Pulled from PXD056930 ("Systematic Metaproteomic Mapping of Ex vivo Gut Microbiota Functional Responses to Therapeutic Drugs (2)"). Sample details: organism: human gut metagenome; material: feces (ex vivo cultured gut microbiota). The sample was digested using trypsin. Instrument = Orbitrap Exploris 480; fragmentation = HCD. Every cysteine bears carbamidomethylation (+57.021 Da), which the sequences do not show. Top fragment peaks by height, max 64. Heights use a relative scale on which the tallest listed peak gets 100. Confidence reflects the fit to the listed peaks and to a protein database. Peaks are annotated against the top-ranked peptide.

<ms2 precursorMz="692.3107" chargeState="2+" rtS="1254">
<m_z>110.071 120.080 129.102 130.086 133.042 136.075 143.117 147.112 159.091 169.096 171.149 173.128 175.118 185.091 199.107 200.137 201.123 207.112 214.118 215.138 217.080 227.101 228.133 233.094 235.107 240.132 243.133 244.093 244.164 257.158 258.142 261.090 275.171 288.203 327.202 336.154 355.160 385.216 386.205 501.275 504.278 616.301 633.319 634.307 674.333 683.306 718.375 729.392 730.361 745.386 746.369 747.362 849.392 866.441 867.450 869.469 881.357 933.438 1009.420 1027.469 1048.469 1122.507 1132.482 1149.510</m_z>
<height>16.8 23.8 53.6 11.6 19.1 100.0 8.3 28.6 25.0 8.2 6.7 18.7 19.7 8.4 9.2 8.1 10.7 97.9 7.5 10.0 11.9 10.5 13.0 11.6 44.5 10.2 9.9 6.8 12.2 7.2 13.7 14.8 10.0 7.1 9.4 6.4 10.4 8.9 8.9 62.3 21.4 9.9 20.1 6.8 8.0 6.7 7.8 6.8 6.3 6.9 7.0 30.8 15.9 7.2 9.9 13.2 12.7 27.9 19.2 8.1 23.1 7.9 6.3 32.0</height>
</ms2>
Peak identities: 129.102 y1-H2O+; 130.086 y1-NH3+; 136.075 imm Y; 147.112 y1+; 159.091 imm W; 207.112 a2+; 217.080 int TD; 235.107 b2+; 244.093 int NE; 257.158 y2-H2O+; 258.142 y2-NH3+; 275.171 y2+; 336.154 b3+; 385.216 y3-H2O+; 386.205 y3-NH3+; 504.278 y4+; 633.319 y5+; 683.306 precursor-H2O++; 747.362 y6+; 933.438 y7+; 1048.469 y8+; 1132.482 y9-NH3+; 1149.510 y9+
ID: AYTDWNETQQK
P(correct): 99%
Modified residues: none
Molecular formula: C60H86N16O22
Explained intensity: 55%
Bond coverage: 8 of 10
Neutral mass: 1382.607 Da
Residues the ladder does not order: A1-Y2, T8-Q9